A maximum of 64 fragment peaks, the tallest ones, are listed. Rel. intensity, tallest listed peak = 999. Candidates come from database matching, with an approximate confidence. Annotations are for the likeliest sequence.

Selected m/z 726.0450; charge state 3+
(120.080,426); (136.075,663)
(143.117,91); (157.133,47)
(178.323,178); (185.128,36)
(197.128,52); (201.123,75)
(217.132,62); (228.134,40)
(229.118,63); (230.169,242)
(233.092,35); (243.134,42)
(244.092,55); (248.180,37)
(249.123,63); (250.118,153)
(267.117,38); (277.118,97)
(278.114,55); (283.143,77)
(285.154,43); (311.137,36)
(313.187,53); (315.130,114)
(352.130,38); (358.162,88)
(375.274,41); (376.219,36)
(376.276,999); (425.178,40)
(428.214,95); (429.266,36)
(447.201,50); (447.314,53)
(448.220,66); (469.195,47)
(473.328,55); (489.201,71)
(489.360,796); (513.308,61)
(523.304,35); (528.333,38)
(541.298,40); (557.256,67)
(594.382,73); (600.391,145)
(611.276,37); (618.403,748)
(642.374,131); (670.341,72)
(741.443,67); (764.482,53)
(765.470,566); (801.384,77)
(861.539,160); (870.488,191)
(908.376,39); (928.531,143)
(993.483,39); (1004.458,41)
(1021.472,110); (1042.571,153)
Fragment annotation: 376.276 y1 +K[TMT6plex] | 489.360 y2 +I | 618.403 y3 +E | 765.470 y4 +F | 928.531 y5 +Y | 1042.571 y6 +N | 185.128 b2 +IA | 313.187 b3 +Q | 428.214 b4 +D | 541.298 b5 +L | 670.341 b6 +E | 801.384 b7 +M | 1021.472 b9 +YG | 600.391 y3-H2O | 157.133 a2 | 201.123 int. DL-CO | 228.134 int. IN | 229.118 int. DL | 243.134 int. LE | 244.092 int. QD | 249.123 int. FE-CO | 250.118 int. NY-CO | 277.118 int. FE | 278.114 int. NY | 283.143 int. YF-CO | 285.154 int. GIN | 311.137 int. YF | 315.130 int. AQD | 352.130 int. MYG | 358.162 int. DLE | 448.220 int. YGIN | 489.201 int. DLEM | 120.080 immonium F | 136.075 immonium Y | 230.169 intact tag
Peptide call: IAQDLEMYGINYFEIK[TMT6plex]
Certainty: high, 99%
Bonds covered: 13 of 15
Source protein: Ezrin (EZR, P15311)
Protein positions: 194-209
Stretches of unproven order: I1-A2, Y8-G9

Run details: Sample source (organism): Homo sapiens. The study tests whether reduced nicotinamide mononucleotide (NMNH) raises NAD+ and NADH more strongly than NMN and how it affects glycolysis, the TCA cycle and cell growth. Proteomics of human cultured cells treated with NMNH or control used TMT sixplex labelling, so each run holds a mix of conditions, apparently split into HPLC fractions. The sample: material: cultured cells. The peptides come from proteins digested with trypsin. Instrument: Orbitrap Fusion Lumos (fragmentation by HCD).